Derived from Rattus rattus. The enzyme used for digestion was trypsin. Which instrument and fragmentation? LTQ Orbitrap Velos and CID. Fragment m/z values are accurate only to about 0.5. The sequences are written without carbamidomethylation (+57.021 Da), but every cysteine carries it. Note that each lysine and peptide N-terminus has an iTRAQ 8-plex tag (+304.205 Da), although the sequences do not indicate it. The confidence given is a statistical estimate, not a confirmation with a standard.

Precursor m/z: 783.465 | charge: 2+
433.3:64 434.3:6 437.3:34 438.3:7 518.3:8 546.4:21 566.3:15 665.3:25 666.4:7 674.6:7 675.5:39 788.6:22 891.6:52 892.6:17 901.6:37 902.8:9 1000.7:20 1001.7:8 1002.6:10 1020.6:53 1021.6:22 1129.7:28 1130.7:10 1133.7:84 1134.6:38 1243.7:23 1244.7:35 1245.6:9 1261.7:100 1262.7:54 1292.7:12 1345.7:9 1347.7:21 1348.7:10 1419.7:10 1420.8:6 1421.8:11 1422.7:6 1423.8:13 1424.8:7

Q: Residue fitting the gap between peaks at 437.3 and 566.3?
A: For a gap of 129.0, the match is glutamate (E), with residue mass 129.0.

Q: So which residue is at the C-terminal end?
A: R = arginine.

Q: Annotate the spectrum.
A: 1133.7 = y9, 433.3 = b1, 1020.6 = y8, 891.6 = y7, 675.5 = b3, 1134.6 = y9 isotope, 901.6 = b5, 437.3 = y3, 1129.7 = b7, 665.3 = y5, 1021.6 = y8 isotope, 788.6 = b4, 546.4 = b2, 1000.7 = b6, 892.6 = y7 isotope, 566.3 = y4, 1292.7 = b8, 1130.7 = b7 isotope, 1002.6 = y8-H2O, 902.8 = b5 isotope, 1001.7 = b6 isotope, 518.3 = a2, 666.4 = y5 isotope, 438.3 = y3 isotope, 434.3 = b1 isotope

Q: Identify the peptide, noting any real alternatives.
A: QLELLVEYVR
ID confidence: 0.99

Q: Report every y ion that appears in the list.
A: y3, y4, y5, y7, y8 and y9.

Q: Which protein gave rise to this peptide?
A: RCG37273, isoform CRA_a (Uqcc1, M0RAB6, Rattus norvegicus), residues 244 to 253 (other genes whose proteins hold it: 1).

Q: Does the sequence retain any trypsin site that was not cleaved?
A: No, none.

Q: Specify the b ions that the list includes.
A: b1, b2, b3, b4, b5, b6, b7 and b8.